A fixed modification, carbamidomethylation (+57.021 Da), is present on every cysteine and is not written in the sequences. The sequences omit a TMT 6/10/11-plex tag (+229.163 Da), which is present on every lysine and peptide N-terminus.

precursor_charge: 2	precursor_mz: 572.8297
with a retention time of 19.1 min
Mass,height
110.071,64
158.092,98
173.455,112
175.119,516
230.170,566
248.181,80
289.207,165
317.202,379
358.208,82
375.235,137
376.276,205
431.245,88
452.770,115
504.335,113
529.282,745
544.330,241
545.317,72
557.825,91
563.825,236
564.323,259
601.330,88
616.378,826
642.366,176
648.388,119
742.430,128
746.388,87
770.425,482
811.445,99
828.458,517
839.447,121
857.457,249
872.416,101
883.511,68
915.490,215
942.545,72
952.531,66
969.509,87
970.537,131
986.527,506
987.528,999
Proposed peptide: SPDLQSLR - near certain
Precursor neutral mass: 1143.645 Da
Peak labels:
mz,ion
158.092,y1-NH3
175.119,y1
230.170,cleaved tag
289.207,a1
317.202,b1
358.208,y3-NH3
375.235,y3
529.282,b3
563.825,precursor-H2O 2+
564.323,precursor-H2O 2+ iso1
616.378,y5
642.366,b4
742.430,a5
770.425,b5
828.458,y7
839.447,b6-H2O
857.457,b6
942.545,a7
952.531,b7-H2O
970.537,b7

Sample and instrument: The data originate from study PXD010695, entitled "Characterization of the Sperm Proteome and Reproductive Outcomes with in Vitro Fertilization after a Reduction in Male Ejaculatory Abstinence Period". The sample was obtained from Homo sapiens. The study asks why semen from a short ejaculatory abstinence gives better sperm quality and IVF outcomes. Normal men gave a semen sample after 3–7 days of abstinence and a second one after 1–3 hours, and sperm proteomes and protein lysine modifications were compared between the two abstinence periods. Sample conditions: material: sperm from semen; clinical group: normal. Enzymatic digestion was performed using trypsin. The fragmentation method was HCD, and the measurements were made on Orbitrap Fusion.